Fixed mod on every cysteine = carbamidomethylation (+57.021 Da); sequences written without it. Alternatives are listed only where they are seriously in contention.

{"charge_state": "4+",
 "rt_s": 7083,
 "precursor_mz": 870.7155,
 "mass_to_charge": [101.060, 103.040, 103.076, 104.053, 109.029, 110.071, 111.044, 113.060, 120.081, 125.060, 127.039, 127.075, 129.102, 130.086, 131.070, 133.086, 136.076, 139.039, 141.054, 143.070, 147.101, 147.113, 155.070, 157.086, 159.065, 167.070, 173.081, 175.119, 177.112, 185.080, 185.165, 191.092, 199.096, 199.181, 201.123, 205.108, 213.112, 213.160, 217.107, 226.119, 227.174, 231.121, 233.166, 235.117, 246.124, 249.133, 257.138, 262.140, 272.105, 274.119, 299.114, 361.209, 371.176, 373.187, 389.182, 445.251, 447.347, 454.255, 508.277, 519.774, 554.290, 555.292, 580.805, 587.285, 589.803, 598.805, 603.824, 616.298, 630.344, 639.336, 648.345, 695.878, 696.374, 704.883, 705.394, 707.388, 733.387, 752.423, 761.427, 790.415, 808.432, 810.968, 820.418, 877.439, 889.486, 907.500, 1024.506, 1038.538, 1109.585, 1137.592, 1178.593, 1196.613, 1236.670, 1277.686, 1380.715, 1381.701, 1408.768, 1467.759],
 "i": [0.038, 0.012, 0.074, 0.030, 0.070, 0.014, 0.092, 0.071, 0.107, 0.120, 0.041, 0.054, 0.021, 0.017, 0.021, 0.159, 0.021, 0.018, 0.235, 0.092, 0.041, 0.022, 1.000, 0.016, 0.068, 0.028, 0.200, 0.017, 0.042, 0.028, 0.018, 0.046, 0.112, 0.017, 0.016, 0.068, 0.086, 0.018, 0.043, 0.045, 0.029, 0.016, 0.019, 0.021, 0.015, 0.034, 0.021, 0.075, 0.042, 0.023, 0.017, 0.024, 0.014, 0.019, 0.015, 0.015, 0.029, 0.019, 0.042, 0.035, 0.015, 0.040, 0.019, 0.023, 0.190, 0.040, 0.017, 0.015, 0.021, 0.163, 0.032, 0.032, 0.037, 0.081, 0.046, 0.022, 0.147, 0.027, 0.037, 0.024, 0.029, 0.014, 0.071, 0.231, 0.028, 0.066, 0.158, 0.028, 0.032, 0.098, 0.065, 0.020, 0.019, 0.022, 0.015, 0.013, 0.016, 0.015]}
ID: SQLHQLTVMASVLLVASSFSGSVLFGSPQFVDK
Posterior probability: 99%
Not ruled out: none
Modified residues: none
Formula: C158H251N39O47S
Intensity explained: 40%
Organism: Homo sapiens
Ions assigned:
104.053: M immonium
110.071: H immonium
120.081: F immonium
129.102: y1-H2O
130.086: y1-NH3
147.113: y1
246.124: y4-NH3++
262.140: y2
361.209: y3
373.187: internal PQF
389.182: internal FGSP
445.251: b8-H2O++
454.255: b8++
508.277: y4
519.774: b9++
555.292: b10++
587.285: internal PQFVD
589.803: b11-H2O++
598.805: b11++
639.336: b12-H2O++
648.345: b12++
695.878: b13-H2O++
696.374: b13-NH3++
704.883: b13++
707.388: b6
733.387: y6
752.423: b14-H2O++
761.427: b14++
790.415: b7-H2O
808.432: b7
810.968: b15++
820.418: y7
877.439: y8
889.486: b8-H2O
907.500: b8
1024.506: y9
1038.538: b9
1109.585: b10
1137.592: y10
1178.593: b11-H2O
1196.613: b11
1236.670: y11
1277.686: b12-H2O
1380.715: y13
1408.768: b13
1467.759: y14

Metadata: Sample species: Homo sapiens. The sample: material: ejaculated spermatozoa. The proteins were cleaved with trypsin. Precursors were fragmented using HCD.